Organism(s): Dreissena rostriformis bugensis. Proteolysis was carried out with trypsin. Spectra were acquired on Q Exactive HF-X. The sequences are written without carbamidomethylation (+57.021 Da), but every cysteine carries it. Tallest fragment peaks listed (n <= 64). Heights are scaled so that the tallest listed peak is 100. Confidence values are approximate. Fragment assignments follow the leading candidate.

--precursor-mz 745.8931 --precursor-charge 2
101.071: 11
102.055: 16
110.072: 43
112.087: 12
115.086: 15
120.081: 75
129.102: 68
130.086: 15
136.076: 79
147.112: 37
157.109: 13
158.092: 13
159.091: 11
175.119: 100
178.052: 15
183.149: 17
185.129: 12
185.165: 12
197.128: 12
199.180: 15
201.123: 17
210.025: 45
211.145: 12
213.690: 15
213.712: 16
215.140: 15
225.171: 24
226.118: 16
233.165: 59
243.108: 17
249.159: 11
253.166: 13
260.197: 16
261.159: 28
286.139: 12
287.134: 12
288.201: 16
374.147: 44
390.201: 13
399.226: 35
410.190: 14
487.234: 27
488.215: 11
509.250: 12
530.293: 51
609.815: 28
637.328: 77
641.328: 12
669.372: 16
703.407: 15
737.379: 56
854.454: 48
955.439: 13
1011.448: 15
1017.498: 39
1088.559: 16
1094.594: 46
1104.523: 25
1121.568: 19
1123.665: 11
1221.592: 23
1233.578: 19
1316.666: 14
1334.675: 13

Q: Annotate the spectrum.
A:
102.06: immonium E
112.09: immonium R-NH3
120.08: immonium F
157.11: y(1)-H2O
158.09: y(1)-NH3
175.12: y(1)
253.17: b(2)-NH3
287.13: y(2)-NH3
488.22: internal-IVCD
637.33: y(5)
737.38: parent-NH3++
854.45: b(7)
1011.45: y(8)
1088.56: b(9)
1221.59: y(10)
1316.67: b(11)
1334.68: y(11)

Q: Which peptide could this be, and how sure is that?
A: RLPIVCDSFVER
Certainty: firm, 99%

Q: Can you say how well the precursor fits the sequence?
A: Theoretical m/z = 745.8928, thus error = +0.3 ppm.

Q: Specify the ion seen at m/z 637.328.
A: You are looking at y(5) at m/z 637.328, which corresponds to the last 5 residues (SFVER), charge 1+.